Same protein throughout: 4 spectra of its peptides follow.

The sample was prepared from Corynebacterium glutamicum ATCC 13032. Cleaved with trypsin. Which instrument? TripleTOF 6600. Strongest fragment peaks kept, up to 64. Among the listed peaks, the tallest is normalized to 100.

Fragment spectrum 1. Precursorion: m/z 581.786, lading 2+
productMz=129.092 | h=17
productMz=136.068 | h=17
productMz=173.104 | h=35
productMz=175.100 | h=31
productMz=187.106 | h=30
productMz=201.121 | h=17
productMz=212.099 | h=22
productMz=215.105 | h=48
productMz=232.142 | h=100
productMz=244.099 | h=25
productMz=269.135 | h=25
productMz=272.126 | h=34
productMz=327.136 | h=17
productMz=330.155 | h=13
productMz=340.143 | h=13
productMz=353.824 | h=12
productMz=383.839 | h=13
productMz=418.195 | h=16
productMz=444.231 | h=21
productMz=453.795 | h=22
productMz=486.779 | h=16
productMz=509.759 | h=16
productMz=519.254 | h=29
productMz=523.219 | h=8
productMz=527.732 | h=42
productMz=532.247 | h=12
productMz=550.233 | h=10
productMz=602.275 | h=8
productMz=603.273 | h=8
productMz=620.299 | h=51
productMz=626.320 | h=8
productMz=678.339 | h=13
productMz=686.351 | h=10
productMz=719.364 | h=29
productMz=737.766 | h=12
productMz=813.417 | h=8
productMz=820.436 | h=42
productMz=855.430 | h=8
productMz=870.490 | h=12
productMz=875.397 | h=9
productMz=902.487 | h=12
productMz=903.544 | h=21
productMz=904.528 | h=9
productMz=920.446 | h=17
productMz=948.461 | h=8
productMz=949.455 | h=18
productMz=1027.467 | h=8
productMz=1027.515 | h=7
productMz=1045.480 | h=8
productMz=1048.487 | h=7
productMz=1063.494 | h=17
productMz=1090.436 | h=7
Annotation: 232.142 (y2) | 519.254 (y5) | 620.299 (y6) | 719.364 (y7) | 948.461 (y10) | 1063.494 (y11) | 532.247 (y11++) | 215.105 (b2) | 272.126 (b3) | 603.273 (y6-NH3) | 1045.480 (y11-H2O) | 626.320 (b7-H2O) | 187.106 (a2)
Proposed peptide: VDGATVTTADGR [confident, 99%]

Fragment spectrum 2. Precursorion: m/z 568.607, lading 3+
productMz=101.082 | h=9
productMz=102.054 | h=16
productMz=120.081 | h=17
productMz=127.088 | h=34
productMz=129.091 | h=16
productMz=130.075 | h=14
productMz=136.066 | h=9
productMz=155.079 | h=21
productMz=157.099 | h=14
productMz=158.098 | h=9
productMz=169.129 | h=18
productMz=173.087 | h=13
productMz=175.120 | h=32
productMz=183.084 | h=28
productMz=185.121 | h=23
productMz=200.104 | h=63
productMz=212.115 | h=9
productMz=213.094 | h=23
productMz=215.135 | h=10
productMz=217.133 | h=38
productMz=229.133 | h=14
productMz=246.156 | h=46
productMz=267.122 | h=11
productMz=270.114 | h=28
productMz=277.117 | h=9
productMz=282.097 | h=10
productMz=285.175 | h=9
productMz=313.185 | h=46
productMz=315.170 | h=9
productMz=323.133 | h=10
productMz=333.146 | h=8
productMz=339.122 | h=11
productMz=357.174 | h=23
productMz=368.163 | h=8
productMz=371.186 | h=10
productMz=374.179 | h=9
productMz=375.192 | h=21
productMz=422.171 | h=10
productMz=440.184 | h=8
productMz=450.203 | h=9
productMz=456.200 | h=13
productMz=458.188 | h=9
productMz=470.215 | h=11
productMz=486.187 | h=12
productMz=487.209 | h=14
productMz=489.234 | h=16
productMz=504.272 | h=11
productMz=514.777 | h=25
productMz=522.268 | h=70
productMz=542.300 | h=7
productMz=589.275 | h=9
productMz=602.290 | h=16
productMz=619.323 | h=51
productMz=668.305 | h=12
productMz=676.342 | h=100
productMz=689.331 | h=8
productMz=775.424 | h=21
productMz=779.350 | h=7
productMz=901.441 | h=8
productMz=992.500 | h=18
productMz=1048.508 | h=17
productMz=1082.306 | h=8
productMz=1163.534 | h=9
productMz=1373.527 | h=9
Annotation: 175.120 (y1) | 246.156 (y2) | 375.192 (y3) | 522.268 (y4) | 619.323 (y5) | 676.342 (y6) | 775.424 (y7) | 1048.508 (y10) | 1163.534 (y11) | 200.104 (b2) | 313.185 (b3) | 229.133 (y2-NH3) | 602.290 (y5-NH3) | 157.099 (internal VG) | 277.117 (internal FE) | 486.187 (internal PDGSE) | 102.054 (immonium E) | 120.081 (immonium F)
Proposed peptide: AQIMPDGSEVGPFEAR [confident, 99%]

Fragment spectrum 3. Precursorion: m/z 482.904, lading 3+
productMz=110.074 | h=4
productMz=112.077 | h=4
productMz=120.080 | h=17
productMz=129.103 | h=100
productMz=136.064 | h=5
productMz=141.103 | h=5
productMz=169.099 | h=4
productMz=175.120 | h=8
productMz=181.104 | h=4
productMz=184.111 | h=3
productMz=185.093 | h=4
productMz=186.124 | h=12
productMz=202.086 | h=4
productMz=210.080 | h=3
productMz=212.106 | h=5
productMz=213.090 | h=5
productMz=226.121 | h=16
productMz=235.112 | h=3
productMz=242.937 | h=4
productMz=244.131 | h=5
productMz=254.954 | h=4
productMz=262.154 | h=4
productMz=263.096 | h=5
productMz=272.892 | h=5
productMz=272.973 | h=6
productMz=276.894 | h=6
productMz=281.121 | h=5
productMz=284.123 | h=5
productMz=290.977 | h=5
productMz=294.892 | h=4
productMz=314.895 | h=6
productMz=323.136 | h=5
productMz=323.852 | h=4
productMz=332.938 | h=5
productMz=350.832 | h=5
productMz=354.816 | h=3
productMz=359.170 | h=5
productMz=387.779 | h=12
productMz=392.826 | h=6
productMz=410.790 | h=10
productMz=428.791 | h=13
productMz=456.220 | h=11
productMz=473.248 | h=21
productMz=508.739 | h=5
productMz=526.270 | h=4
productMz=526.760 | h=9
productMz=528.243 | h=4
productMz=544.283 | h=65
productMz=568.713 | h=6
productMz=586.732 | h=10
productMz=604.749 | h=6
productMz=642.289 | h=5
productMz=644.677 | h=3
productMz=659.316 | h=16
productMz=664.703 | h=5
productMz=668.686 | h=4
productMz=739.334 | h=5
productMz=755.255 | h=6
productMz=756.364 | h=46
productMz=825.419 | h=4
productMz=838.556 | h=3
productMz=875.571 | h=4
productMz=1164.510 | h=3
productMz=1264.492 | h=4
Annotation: 175.120 (y1) | 262.154 (y2) | 473.248 (y4) | 544.283 (y5) | 659.316 (y6) | 756.364 (y7) | 186.124 (b2) | 359.170 (y3-NH3) | 456.220 (y4-NH3) | 526.270 (y5-H2O) | 642.289 (y6-NH3) | 739.334 (y7-NH3) | 169.099 (b2-NH3) | 284.123 (internal PDA) | 120.080 (immonium F)
Proposed peptide: GKFDDKPDAPNSR [confident, 98%]

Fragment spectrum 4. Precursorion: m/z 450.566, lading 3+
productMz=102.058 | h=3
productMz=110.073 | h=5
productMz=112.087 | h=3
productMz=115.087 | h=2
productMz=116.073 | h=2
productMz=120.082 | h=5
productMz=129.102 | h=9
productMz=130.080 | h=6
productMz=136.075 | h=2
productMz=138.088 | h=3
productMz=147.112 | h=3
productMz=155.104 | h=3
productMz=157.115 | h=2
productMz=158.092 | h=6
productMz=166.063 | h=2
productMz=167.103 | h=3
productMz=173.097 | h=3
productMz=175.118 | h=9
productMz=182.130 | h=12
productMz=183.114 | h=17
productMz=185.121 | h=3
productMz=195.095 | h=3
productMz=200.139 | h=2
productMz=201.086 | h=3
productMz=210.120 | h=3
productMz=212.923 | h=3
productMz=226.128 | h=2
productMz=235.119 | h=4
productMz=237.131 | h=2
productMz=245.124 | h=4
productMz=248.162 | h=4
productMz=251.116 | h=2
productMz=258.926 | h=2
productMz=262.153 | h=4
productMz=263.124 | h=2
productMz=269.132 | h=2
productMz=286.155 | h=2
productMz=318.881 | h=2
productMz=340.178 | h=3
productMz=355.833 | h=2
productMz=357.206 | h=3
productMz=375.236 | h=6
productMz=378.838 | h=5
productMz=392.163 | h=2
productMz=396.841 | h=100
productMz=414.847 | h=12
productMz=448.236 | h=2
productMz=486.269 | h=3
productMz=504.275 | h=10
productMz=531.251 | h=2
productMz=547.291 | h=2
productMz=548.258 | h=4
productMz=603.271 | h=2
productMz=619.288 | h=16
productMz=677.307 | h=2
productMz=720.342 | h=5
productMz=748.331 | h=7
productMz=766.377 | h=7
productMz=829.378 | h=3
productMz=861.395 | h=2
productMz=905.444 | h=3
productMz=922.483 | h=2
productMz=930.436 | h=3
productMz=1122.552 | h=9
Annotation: 175.118 (y1) | 262.153 (y2) | 375.236 (y3) | 504.275 (y4) | 766.377 (y6) | 922.483 (y7) | 1122.552 (y9) | 158.092 (y1-NH3) | 245.124 (y2-NH3) | 486.269 (y4-H2O) | 905.444 (y7-NH3) | 210.120 (b2-H2O) | 829.378 (b7-NH3) | 200.139 (a2) | 112.087 (immonium R-NH3) | 120.082 (immonium F)
Proposed peptide: QVAERFDELSR [confident, 99%]

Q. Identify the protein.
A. Uncharacterized protein (Cgl2882, Q8NLQ7).

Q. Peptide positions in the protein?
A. AQIMPDGSEVGPFEAR (155-170), GKFDDKPDAPNSR (348-360), VDGATVTTADGR (588-599), QVAERFDELSR (624-634).

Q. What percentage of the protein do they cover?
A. 52/656 residues (8%).